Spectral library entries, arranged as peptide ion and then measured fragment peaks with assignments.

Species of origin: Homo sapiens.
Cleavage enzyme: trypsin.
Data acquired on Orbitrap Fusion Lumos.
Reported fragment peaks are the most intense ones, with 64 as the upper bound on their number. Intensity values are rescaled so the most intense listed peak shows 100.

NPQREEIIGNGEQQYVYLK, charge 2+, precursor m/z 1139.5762
178.217: 63.6
223.293: 7.7
235.143: 9.8 "int YV-CO"
249.159: 15.7 "int YL-CO"
260.196: 34.5 "y2"
263.136: 11.5 "int YV"
277.156: 8.6 "int YL"
419.222: 8.4
423.260: 92.6 "y3"
442.338: 9.1
443.194: 11.8
512.400: 8.8
522.328: 32.4 "y4"
617.143: 8.4
685.388: 24.2 "y5"
733.334: 8.8
741.877: 10.0
754.351: 42.3 "b6"
788.871: 13.2 "b14-NH3 2+"
797.383: 40.8 "b14 2+"
867.431: 64.6 "b7"
870.408: 10.8 "b15-NH3 2+"
878.912: 32.0 "b15 2+"
923.458: 10.1
928.443: 17.5 "b16 2+"
928.958: 14.9
952.526: 16.1
963.484: 27.2 "b8-NH3"
980.515: 100.0 "b8"
1009.982: 11.9 "b17 2+"
1034.021: 9.6 "y17 2+"
1037.541: 18.6 "b9"
1071.485: 11.0
1082.532: 11.0
1083.065: 12.0
1127.561: 14.2 "y9"
1130.580: 19.3 "prec-H2O 2+"
1131.063: 68.0 "prec-NH3 2+"
1151.570: 24.0 "b10"
1152.557: 14.9
1226.596: 10.7
1298.642: 31.4 "y11"
1309.625: 10.0
1310.646: 12.1
1337.643: 44.7 "b12"
1338.629: 22.1
1357.746: 10.2
1411.713: 16.5 "y12"
1465.692: 35.8 "b13"
1466.715: 21.2
1565.754: 20.6 "a14"
1593.768: 23.8 "b14"
1728.788: 13.6
1729.814: 16.1
1756.817: 22.0 "b15"
1827.893: 34.2 "a16"
1855.887: 37.2 "b16"
Confidence in the match: near certain

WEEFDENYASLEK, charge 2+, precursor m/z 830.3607
139.680: 6.6
147.113: 8.7 "y1"
157.133: 32.7
159.091: 30.6 "imm. W"
159.385: 5.5
160.512: 6.2
169.096: 24.1
169.132: 8.2
170.060: 17.5
175.118: 26.7
178.193: 20.8
183.148: 14.5
185.128: 17.4
188.104: 6.3
200.139: 7.1
205.192: 7.0
216.100: 31.1
225.100: 10.8
268.165: 22.4
271.108: 10.2
273.119: 10.1
276.157: 8.2 "y2"
288.133: 12.1 "a2"
299.104: 13.7
316.128: 21.5 "b2"
320.678: 8.3
385.202: 8.0
420.542: 7.7
428.149: 7.6
445.174: 13.9 "b3"
450.311: 7.6
462.614: 7.6
476.270: 15.8 "y4"
547.310: 12.8 "y5"
617.337: 11.2
623.320: 34.1
640.352: 14.6
819.389: 7.3
836.923: 9.8
837.420: 29.1
837.907: 9.8
872.425: 10.2
872.931: 19.0
952.442: 23.2
1045.498: 18.7
1068.481: 15.8 "y9"
1088.510: 16.4
1089.007: 52.0
1144.532: 11.0
1157.504: 10.7
1184.585: 100.0
1215.561: 14.4 "y10"
1245.601: 8.5
1283.662: 9.0
1344.597: 12.9 "y11"
1345.600: 15.7 "y11 isotope"
1451.759: 13.9
Confidence in the match: near certain